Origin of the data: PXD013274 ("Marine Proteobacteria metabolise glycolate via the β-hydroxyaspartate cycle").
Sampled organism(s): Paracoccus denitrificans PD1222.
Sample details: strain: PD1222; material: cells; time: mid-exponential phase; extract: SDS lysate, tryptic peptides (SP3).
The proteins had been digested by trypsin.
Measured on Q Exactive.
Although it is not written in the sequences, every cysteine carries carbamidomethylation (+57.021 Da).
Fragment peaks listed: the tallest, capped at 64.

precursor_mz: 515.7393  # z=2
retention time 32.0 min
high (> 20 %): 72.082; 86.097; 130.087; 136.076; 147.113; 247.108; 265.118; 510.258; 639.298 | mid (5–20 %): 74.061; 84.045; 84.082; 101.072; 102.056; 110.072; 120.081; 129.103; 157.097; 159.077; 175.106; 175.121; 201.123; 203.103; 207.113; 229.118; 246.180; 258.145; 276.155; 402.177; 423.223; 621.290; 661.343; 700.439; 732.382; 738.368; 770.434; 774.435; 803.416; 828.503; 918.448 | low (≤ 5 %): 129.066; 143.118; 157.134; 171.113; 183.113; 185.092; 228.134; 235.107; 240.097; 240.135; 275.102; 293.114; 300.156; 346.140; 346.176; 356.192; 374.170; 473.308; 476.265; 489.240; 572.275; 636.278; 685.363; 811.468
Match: EYVESFEK
Match confidence: confident
Modifications: none
Calculated monoisotopic mass: 1029.4655 Da
Bond coverage: 6 of 7
Precursor neutral mass: 1029.464 Da
Stretches of unproven order: E1-Y2
Ions assigned: 72.082 immonium V, 84.045 immonium E-H2O, 84.082 immonium K-NH3, 102.056 a1+, 120.081 immonium F, 129.103 y1-H2O+, 130.087 y1-NH3+, 136.076 immonium Y, 147.113 y1+, 201.123 internal VE-CO, 207.113 internal SF-CO, 229.118 internal VE, 235.107 internal SF, 258.145 y2-H2O+, 265.118 a2+, 275.102 b2-H2O+, 276.155 y2+, 293.114 b2+, 374.170 b3-H2O+, 423.223 y3+, 510.258 y4+, 621.290 y5-H2O+, 639.298 y5+, 738.368 y6+